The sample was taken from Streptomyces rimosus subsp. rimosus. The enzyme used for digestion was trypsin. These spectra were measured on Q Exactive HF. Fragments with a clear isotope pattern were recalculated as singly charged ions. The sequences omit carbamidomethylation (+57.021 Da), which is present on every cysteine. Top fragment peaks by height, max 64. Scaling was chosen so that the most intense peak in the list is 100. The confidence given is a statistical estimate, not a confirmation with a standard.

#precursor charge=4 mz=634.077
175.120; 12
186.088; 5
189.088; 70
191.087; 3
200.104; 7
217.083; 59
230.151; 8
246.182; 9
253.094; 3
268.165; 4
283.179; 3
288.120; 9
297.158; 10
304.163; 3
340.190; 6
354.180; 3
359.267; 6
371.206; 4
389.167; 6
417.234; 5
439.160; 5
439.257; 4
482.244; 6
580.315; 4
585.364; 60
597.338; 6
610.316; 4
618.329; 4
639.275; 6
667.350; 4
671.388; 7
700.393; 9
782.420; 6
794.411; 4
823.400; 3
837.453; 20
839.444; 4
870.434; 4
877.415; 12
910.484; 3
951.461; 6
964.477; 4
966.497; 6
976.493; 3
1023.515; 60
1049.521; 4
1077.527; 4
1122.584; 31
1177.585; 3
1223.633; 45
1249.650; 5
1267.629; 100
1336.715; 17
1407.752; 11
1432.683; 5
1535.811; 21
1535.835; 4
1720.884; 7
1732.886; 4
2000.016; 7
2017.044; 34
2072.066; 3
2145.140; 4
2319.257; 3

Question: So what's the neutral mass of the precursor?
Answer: It comes to 2532.279 Da, via (m/z − 1.00728) × 4.

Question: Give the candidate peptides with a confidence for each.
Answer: SEATKPAQGQGAALTVGEHDPELVK - 0.99

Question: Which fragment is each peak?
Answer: internal QG 186.088 | a2 189.088 | internal AQ 200.104 | b2 217.083 | internal TK 230.151 | y2 246.182 | internal HD 253.094 | b3 288.120 | internal PAQ 297.158 | internal PEL 340.190 | internal PAQG 354.180 | y3 359.267 | b4 389.167 | internal GEHD 439.160 | internal PELV 439.257 | y5 585.364 | b7-H2O 667.350 | y6 700.393 | y7 837.453 | b9 870.434 | y8 966.497 | y9 1023.515 | y10 1122.584 | y11 1223.633 | y12 1336.715 | y13 1407.752 | y15 1535.811 | y17 1720.884 | y20-NH3 2000.016 | y20 2017.044 | y21 2145.140

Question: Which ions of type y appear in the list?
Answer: y2, y3, y5, y6, y7, y8, y9, y10, y11, y12, y13, y15, y17, y20 and y21.

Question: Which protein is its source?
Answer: Acetyltransferase (SRIMR7_27680, A0ABY3Z6K4), residues 2 to 26.